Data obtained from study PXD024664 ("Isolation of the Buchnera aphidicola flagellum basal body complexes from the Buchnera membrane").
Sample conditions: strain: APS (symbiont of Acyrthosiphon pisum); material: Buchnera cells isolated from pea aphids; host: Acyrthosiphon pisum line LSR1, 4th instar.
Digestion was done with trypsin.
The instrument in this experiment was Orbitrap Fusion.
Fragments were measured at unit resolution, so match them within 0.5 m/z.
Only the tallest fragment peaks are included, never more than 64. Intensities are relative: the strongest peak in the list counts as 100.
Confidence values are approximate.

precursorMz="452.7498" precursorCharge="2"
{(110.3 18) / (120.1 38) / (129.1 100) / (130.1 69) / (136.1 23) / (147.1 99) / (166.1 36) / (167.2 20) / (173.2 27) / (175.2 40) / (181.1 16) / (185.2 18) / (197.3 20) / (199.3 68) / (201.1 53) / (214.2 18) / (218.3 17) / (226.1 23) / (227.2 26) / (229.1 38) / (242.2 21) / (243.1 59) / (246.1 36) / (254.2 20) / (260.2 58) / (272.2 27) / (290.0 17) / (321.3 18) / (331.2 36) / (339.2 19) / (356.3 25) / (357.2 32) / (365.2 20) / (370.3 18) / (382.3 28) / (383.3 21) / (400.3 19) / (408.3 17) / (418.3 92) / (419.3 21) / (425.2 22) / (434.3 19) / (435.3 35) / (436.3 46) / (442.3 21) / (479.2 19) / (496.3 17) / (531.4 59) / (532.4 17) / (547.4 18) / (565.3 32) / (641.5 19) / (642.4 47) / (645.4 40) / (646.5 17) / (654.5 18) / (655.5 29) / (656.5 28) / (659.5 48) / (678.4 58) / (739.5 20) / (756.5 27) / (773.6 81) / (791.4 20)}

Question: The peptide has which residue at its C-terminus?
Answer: K, lysine.

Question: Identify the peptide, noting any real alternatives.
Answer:
1. MNQLSALK (high)

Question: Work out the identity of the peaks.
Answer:
ion	m/z
y1-H2O	129.1
y1	147.1
b2-NH3	229.1
y2-H2O	242.2
b2	246.1
y2	260.2
y3	331.2
y4-H2O	400.3
y4	418.3
y4 isotope	419.3
y5	531.4
y5 isotope	532.4
y6-H2O	641.5
b6	645.4
b6 isotope	646.5
y6	659.5
y7	773.6

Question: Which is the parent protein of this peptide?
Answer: Transaldolase (tal, P57194), residues 1 to 8.

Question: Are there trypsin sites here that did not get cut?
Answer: There are none.